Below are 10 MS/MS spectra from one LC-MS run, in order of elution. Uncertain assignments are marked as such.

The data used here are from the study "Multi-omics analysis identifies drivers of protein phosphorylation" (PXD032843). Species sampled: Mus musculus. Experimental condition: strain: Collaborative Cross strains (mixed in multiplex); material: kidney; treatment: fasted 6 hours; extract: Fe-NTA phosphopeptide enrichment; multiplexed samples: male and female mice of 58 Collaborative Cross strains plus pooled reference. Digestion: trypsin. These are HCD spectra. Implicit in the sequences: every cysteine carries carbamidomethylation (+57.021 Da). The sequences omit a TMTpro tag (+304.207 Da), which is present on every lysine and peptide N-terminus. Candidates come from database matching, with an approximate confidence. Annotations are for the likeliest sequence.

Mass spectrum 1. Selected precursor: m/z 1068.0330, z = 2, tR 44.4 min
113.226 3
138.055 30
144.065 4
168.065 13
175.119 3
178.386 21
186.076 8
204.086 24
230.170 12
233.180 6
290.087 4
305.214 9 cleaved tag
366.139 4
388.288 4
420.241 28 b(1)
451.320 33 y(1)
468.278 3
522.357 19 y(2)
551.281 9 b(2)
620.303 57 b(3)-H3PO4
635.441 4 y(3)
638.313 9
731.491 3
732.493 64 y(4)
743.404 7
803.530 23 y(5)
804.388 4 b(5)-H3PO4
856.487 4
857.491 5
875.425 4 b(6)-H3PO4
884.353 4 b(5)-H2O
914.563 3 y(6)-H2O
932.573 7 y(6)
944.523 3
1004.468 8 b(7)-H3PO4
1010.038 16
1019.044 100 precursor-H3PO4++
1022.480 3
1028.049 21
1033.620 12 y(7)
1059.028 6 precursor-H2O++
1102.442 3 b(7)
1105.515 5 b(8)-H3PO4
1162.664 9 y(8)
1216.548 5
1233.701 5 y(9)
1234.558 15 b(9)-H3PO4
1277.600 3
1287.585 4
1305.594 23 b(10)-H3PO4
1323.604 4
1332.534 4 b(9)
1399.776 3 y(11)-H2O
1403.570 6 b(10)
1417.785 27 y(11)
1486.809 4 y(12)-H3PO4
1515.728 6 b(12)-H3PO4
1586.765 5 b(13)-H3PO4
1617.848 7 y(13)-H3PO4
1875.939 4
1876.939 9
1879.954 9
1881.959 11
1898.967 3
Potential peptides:
#1 DMS[Phospho]PSAETEAPLAK [0.95]
Protein match: Microtubule-associated protein 4 (Map4, P27546)

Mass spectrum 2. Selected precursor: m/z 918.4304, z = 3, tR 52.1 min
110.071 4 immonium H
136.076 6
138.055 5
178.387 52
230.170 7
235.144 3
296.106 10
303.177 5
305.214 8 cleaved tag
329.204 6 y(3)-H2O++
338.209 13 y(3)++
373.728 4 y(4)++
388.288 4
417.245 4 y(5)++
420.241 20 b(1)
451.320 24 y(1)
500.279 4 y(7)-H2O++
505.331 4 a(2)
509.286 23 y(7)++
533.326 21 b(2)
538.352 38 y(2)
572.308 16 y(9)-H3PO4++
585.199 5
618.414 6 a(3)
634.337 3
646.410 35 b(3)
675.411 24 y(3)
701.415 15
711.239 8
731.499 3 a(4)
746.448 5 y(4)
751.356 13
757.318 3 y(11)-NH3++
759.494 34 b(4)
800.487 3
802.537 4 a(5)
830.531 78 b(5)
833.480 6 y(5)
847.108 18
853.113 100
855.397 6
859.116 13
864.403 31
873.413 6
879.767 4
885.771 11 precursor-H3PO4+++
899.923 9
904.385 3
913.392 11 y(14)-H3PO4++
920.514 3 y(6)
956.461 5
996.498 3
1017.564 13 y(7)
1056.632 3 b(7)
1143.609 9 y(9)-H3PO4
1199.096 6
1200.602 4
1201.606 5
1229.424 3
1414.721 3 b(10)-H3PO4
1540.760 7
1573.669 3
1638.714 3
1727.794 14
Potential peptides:
#1 DIILAPES[Phospho]CEGS[Phospho]PSSAHSK [0.99]

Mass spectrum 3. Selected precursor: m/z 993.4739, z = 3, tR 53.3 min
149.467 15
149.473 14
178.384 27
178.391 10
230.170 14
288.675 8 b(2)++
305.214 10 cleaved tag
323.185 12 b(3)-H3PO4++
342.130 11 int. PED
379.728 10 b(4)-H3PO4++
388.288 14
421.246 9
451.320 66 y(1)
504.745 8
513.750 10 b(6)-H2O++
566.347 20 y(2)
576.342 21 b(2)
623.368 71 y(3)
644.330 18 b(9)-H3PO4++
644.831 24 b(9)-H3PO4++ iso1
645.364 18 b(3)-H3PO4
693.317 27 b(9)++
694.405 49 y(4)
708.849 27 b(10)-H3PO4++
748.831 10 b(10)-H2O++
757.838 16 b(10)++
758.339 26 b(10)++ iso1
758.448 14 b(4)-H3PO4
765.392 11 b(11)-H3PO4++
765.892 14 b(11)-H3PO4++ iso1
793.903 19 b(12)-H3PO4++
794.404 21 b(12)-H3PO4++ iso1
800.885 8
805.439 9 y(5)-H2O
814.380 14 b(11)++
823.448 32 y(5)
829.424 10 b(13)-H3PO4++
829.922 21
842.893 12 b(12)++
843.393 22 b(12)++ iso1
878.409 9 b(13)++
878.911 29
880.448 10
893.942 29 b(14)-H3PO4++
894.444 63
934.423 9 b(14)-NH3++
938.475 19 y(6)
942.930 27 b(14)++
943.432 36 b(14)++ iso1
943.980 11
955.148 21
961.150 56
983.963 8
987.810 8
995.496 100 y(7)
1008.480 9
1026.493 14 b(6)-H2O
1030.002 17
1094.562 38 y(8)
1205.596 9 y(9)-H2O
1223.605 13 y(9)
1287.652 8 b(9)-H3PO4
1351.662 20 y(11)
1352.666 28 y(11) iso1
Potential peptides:
#1 RDS[Phospho]LTSPEDELGAEVGDEAGDK [0.95]
Protein match: Protein FAM171A2 (Fam171a2, A2A699)

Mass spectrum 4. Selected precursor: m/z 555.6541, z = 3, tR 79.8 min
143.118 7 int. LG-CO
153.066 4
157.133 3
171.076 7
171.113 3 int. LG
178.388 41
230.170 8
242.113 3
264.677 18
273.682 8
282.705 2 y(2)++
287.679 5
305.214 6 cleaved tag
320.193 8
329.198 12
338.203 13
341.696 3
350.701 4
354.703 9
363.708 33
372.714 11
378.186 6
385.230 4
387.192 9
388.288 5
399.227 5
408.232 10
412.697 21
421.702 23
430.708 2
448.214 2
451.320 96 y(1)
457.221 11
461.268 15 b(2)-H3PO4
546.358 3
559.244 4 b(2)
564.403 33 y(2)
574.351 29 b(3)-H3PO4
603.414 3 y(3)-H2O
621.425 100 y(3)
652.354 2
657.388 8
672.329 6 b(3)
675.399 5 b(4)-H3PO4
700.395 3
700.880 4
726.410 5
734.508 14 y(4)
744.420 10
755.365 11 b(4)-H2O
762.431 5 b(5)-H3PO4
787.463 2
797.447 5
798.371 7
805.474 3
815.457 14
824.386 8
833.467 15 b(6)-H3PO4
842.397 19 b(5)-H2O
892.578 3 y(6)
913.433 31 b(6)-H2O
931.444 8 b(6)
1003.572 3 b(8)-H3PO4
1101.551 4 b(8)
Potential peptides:
#1 S[Phospho]SITSALGLK [0.55]
#2 SS[Phospho]ITSALGLK [0.40]
Protein match: cDNA sequence BC034090 (BC034090, A0A087WP46)

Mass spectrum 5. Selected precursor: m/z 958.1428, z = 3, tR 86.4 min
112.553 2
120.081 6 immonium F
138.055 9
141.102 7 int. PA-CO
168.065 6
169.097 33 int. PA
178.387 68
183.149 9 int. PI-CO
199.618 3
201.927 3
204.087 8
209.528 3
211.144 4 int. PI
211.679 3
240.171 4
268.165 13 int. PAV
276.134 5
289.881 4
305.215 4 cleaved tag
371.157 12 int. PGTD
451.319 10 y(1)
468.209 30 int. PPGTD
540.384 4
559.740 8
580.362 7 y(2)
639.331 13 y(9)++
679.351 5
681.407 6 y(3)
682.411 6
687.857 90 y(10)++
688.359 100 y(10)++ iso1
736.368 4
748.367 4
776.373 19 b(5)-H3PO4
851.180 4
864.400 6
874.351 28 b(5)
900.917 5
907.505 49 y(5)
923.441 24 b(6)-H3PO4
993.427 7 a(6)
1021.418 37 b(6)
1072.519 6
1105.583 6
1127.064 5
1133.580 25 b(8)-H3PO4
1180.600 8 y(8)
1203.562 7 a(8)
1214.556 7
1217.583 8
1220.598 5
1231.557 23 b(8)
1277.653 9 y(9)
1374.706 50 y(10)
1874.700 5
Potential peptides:
#1 ES[Phospho]GTDFPIPAVPPGTDPETEK [0.55]
#2 ESGT[Phospho]DFPIPAVPPGTDPETEK [0.40]
Protein match: Septin-4 (Septin4, P28661)

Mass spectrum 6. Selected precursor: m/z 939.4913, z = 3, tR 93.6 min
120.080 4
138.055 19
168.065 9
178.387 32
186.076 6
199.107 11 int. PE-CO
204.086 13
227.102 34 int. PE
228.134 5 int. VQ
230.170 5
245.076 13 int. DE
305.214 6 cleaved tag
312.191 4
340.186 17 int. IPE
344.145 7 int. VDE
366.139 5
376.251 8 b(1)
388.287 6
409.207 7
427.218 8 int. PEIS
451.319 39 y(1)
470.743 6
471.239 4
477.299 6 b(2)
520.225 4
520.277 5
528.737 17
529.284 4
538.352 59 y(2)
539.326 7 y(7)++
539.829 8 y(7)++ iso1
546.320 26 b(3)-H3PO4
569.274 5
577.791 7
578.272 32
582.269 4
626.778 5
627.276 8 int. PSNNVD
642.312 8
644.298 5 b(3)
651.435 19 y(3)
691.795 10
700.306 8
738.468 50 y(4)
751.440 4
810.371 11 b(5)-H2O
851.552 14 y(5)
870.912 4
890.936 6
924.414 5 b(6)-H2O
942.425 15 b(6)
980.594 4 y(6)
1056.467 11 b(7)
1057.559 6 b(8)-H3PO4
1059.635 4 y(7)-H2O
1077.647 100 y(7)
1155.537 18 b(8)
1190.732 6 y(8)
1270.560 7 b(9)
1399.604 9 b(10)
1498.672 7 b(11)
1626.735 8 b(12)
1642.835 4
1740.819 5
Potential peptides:
#1 ATS[Phospho]PSNNVDEVQIPEISLSK [0.98]
Protein match: Lysine-rich nucleolar protein 1 (Knop1, Q9Z2Q2)

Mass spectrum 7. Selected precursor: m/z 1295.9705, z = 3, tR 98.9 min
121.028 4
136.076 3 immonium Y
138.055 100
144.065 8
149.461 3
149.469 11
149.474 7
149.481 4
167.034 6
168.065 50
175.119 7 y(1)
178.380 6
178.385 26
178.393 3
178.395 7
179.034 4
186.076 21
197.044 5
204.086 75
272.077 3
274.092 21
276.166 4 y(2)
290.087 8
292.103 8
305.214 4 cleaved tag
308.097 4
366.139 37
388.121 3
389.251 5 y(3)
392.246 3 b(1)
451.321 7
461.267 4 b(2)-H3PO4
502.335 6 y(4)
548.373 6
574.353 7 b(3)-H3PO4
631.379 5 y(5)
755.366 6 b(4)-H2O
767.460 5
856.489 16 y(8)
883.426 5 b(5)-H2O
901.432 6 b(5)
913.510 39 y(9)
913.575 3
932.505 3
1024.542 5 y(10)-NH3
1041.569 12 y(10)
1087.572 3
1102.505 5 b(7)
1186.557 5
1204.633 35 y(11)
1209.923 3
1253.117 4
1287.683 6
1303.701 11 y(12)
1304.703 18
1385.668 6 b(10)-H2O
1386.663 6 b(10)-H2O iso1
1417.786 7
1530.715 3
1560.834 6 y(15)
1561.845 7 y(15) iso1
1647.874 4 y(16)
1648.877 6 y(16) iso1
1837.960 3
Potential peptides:
#1 SS[Phospho]LTQSNTSLGSDSTLSSTSGSLVYQGPGAELLTR [0.95]
Protein match: Rab11 family-interacting protein 5 (Rab11fip5, Q8R361)

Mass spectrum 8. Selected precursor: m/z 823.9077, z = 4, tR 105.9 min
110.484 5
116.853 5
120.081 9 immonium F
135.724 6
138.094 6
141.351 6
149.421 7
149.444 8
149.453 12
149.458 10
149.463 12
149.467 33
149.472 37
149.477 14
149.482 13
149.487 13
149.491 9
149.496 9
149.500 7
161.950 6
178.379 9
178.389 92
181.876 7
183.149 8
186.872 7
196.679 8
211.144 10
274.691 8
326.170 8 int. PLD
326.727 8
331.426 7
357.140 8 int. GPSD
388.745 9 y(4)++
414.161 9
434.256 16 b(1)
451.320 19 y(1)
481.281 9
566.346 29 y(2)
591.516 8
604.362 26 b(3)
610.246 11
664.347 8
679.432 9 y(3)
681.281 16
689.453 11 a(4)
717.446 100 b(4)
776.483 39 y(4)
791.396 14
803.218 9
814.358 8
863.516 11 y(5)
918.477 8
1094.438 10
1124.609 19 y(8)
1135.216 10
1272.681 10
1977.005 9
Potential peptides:
#1 EGLLPAS[Phospho]DQEAGGPSDIFSSSSPLDK [0.60]
#2 EGLLPASDQEAGGPS[Phospho]DIFSSSSPLDK [0.25]
#3 something else [0.15]
Protein match: WASH complex subunit 2 (Washc2, Q6PGL7)

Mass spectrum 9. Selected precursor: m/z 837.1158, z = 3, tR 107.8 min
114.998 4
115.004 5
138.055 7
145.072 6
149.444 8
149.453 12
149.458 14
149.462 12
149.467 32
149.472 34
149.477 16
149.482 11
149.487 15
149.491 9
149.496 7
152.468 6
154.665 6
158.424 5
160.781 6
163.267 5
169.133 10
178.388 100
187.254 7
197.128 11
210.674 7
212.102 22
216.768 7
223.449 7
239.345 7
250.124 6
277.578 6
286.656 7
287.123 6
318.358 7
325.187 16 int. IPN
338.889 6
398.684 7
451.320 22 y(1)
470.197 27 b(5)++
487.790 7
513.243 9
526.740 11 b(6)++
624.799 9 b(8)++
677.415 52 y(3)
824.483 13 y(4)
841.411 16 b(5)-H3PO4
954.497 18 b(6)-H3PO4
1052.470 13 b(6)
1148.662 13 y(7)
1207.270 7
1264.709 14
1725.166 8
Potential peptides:
#1 SHS[Phospho]QDIPVIPNLFPEK [0.70]
#2 S[Phospho]HSQDIPVIPNLFPEK [0.20]
Protein match: Sodium-dependent multivitamin transporter (Slc5a6, Q5U4D8)

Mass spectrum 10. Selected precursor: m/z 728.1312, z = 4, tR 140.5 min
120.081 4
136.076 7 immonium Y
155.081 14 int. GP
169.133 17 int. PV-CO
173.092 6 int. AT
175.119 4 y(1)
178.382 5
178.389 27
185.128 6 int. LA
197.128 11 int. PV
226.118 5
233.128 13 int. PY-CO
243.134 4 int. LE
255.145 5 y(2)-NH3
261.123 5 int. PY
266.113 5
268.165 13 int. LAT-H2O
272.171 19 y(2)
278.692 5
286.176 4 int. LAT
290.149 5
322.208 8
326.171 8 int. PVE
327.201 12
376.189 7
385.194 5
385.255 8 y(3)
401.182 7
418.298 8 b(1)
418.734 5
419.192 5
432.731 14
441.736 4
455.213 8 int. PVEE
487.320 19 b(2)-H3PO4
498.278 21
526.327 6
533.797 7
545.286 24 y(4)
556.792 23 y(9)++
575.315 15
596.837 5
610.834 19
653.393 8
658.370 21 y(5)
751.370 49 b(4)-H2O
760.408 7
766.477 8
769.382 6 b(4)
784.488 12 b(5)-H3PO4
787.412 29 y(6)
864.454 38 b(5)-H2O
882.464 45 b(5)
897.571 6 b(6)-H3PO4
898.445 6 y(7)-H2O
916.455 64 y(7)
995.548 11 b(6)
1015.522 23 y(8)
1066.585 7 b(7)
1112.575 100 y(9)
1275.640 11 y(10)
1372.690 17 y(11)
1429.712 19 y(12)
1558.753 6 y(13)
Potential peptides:
#1 LS[Phospho]PSLLATALEGPYPVEEICLPR [0.99]
Protein match: Protein scribble homolog (Scrib, Q80U72)